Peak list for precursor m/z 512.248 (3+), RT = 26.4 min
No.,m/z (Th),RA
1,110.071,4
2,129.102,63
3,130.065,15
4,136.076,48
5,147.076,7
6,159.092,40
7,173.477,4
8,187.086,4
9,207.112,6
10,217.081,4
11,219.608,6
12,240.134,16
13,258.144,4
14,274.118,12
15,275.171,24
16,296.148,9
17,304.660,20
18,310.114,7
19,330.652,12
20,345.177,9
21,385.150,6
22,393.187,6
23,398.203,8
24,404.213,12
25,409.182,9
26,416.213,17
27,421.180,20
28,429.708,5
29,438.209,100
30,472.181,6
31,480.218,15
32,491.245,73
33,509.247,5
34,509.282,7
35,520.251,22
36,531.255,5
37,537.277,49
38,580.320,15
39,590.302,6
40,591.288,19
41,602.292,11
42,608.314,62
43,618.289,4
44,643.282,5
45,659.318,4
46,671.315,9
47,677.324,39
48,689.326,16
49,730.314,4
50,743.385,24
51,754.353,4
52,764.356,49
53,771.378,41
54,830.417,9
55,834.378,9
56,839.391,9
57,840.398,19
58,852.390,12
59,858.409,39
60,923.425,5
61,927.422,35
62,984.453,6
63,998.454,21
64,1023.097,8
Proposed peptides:
* KGDHVAYSWSEKAG (confident)
Mods: none
Chemical formula: C68H99N19O22
Backbone bonds with an ion: 9 of 13
Source protein: Signaling lymphocytic activation molecule (SLAMF1, Q13291)
Fragment matches: 147.076 y(2), 275.171 y(3), 404.213 y(4), 491.245 y(5), 677.324 y(6), 764.356 y(7), 927.422 y(8), 998.454 y(9), 438.209 b(4), 219.608 b(4)++, 537.277 b(5), 608.314 b(6), 304.660 b(6)++, 771.378 b(7), 858.409 b(8), 429.708 b(8)++, 258.144 y(3)-NH3, 659.318 y(6)-H2O, 330.652 y(6)-NH3++, 421.180 b(4)-NH3, 520.251 b(5)-NH3, 590.302 b(6)-H2O, 591.288 b(6)-NH3, 296.148 b(6)-NH3++, 754.353 b(7)-NH3, 840.398 b(8)-H2O, 509.282 a(5), 580.320 a(6), 743.385 a(7), 830.417 a(8), 217.081 internal SE, 274.118 internal SW, 310.114 internal GDH, 345.177 internal SEK, 409.182 internal GDHV, 416.213 internal SEKA, 531.255 internal WSEK, 110.071 immonium H, 136.076 immonium Y, 159.092 immonium W

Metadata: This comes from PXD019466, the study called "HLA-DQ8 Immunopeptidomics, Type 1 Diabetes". This one is from Homo sapiens. No enzymatic digestion preceded the measurement of these peptides. Acquisition instrument: Orbitrap Fusion.